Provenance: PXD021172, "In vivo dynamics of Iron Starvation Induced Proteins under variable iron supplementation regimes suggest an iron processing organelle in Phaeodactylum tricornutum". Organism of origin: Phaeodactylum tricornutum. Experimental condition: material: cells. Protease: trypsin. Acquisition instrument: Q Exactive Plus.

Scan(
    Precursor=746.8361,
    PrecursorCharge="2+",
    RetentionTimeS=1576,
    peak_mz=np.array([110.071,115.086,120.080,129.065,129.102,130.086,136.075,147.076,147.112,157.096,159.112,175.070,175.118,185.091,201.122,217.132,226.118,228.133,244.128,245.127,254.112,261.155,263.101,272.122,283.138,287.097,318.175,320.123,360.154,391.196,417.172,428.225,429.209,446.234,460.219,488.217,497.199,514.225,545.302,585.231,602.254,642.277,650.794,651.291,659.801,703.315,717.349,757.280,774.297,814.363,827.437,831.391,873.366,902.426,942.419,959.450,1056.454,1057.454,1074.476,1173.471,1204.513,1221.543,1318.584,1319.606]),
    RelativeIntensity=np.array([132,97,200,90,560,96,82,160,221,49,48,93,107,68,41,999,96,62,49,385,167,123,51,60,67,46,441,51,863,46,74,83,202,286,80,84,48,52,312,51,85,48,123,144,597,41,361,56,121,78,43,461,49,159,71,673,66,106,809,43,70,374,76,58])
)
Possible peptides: {"SSPFDGANGDVQGNK": "near certain, 99%"}
Modified residues: none | Precursor error: -0.9 ppm | Observed mass: 1491.658 Da | Residues the ladder does not order: G9-D10
Fragment ions: 120.080 -> F immonium, 129.065 -> internal-GA, 129.102 -> y1-H2O, 130.086 -> y1-NH3, 147.076 -> a2, 147.112 -> y1, 157.096 -> internal-SP-CO, 175.070 -> b2, 185.091 -> internal-SP, 217.132 -> internal-PF-CO, 228.133 -> internal-VQ, 244.128 -> a3, 245.127 -> internal-PF, 254.112 -> b3-H2O, 261.155 -> y2, 263.101 -> internal-FD, 272.122 -> b3, 287.097 -> internal-NGD, 318.175 -> y3, 320.123 -> internal-FDG, 360.154 -> internal-PFD, 417.172 -> internal-PFDG, 428.225 -> y4-H2O, 429.209 -> y4-NH3, 446.234 -> y4, 545.302 -> y5, 602.254 -> internal-PFDGAN, 650.794 -> y13-H2O²⁺, 651.291 -> y13-NH3²⁺, 659.801 -> y13²⁺, 703.315 -> y14²⁺, 717.349 -> y7, 814.363 -> y8-NH3, 831.391 -> y8, 902.426 -> y9, 942.419 -> y10-NH3, 959.450 -> y10, 1057.454 -> y11-NH3, 1074.476 -> y11, 1204.513 -> y12-NH3, 1221.543 -> y12, 1318.584 -> y13